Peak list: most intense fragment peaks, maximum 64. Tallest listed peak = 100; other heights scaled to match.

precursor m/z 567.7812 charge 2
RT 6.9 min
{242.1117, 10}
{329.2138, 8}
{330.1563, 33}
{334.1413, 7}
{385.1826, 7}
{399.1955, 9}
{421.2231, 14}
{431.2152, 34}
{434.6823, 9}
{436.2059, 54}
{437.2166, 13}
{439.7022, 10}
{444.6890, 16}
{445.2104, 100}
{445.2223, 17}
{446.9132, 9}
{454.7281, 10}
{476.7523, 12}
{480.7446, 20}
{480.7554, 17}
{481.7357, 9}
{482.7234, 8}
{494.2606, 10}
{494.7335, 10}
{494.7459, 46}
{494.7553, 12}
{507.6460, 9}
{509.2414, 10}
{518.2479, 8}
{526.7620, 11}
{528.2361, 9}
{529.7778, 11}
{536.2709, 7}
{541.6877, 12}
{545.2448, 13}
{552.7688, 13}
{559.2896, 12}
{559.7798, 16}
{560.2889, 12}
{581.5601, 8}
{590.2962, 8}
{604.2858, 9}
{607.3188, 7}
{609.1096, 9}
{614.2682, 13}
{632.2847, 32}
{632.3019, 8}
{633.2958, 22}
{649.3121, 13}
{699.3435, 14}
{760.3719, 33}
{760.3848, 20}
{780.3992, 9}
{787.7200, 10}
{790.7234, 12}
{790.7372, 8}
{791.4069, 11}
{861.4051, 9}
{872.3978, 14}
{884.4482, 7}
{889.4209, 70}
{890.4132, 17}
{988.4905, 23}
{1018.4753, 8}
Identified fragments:
b2 330.1563
b4 545.2448
b5 632.2847
b6 760.3719
b7 889.4209
b7++ 445.2104
b8 988.4905
b8++ 494.7459
b5-H2O 614.2682
b7-NH3 872.3978
b7-H2O++ 436.2059
a5 604.2858
Candidates:
1. (ac)-MRNTSKEVQ (prob. 99%)
Molecular formula: C45H79N15O17S
Calculated monoisotopic mass: 1133.5499 Da
Error: -1.8 ppm
Intensity explained: 42%
Bonds covered: 6 of 8
Protein match: Uncharacterized protein C7orf57 homolog (Gm11992, Q5SS90)
Protein's organism: Mus musculus
Stretches of unproven order: M1-R2, N3-T4

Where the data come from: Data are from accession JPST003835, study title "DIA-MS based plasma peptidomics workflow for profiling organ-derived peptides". The sample was obtained from Mus musculus. Sample details: material: kidney; extract: endogenous peptide extract. No protease was used to prepare these peptides. For these measurements the instrument was timsTOF HT.